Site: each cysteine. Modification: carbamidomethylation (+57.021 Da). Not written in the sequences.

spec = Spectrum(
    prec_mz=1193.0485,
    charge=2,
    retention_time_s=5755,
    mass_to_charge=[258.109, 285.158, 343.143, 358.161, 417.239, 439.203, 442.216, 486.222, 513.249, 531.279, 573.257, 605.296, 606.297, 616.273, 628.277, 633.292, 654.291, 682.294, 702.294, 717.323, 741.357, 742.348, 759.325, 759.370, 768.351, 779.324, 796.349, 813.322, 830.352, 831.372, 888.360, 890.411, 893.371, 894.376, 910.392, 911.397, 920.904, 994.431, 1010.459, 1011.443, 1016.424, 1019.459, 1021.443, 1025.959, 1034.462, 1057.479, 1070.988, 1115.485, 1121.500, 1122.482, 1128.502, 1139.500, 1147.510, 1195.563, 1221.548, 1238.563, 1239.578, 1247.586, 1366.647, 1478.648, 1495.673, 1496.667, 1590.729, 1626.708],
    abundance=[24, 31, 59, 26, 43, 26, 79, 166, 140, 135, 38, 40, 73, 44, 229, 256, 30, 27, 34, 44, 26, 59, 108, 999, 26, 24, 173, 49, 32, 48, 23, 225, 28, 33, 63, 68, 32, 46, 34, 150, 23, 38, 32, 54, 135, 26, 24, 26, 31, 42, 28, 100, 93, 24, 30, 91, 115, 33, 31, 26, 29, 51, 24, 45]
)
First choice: DIEQFYNTQVQEMPMNVADL
Match confidence: 0.99
Could also be: none found
PTMs: none | Error: +6.7 ppm | Explained intensity: 74% | Cleavage: one end was not made by the enzyme | Residues the ladder does not order: D1-E3, P14-M15, V17-L20
Peak identities: {"258.109": "int EQ", "285.158": "int NVA", "343.143": "int PMN", "358.161": "b(3)", "417.239": "y(4)", "486.222": "b(4)", "513.249": "int PMNVA", "531.279": "y(5)", "605.296": "a(5)", "628.277": "int PMNVAD", "633.292": "b(5)", "741.357": "y(7)-H2O", "742.348": "y(7)-NH3", "759.370": "y(7)", "768.351": "a(6)", "779.324": "b(6)-NH3", "796.349": "b(6)", "890.411": "y(8)", "893.371": "b(7)-NH3", "910.392": "b(7)", "911.397": "b(7) iso1", "994.431": "b(8)-NH3", "1011.443": "b(8)", "1019.459": "y(9)", "1121.500": "b(9)-H2O", "1122.482": "b(9)-NH3", "1139.500": "b(9)", "1147.510": "y(10)", "1221.548": "b(10)-NH3", "1238.563": "b(10)", "1366.647": "b(11)", "1478.648": "b(12)-NH3", "1495.673": "b(12)", "1496.667": "b(12) iso1", "1626.708": "b(13)"}

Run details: Taxon: Adineta vaga. Recorded for this sample: material: whole animal soluble protein extract. The sample was digested using trypsin. Note that the instrument was timsTOF Pro.